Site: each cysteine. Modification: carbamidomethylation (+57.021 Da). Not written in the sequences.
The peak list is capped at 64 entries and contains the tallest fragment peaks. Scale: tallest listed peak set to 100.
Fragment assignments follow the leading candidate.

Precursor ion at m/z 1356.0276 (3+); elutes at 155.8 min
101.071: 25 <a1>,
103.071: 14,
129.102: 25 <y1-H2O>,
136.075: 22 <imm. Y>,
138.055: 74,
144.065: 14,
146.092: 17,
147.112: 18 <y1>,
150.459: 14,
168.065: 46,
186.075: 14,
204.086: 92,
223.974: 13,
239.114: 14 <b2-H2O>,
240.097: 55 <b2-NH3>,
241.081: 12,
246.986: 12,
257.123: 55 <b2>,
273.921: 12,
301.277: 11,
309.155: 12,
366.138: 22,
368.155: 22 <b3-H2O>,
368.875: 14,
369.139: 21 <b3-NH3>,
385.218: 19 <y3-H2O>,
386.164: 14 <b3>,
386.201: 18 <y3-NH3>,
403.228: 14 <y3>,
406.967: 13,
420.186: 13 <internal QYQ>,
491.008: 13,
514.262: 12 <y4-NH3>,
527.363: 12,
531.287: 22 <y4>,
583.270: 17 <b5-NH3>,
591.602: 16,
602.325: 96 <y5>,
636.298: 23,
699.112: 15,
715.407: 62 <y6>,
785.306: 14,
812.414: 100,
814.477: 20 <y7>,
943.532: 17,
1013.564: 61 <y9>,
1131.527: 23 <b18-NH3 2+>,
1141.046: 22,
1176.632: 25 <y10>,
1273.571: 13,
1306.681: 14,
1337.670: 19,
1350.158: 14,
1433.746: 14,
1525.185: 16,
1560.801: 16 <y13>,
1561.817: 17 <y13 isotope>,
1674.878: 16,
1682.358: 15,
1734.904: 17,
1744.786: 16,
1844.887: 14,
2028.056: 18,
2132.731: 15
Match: QQELTALYQMQHLQYQQFLIQQQYAQVLAQQQK as its M+1 isotope
Confidence: medium, 65%
Not ruled out: QQELTALYQMQHLQYQQFLIQQ(deam)QYAQVLAQQQK, very low, 10%; QQELTALYQMQHLQYQQFLIQQQ(deam)YAQVLAQQQK, very low, 10%
From protein: GRB10-interacting GYF protein 2 (GIGYF2, Q6Y7W6)
Position in protein: 613-645
Observed mass: 4065.061 Da (M+1 peak)

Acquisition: Taxonomy: Homo sapiens. Digestion: trypsin. Spectra were acquired by HCD fragmentation.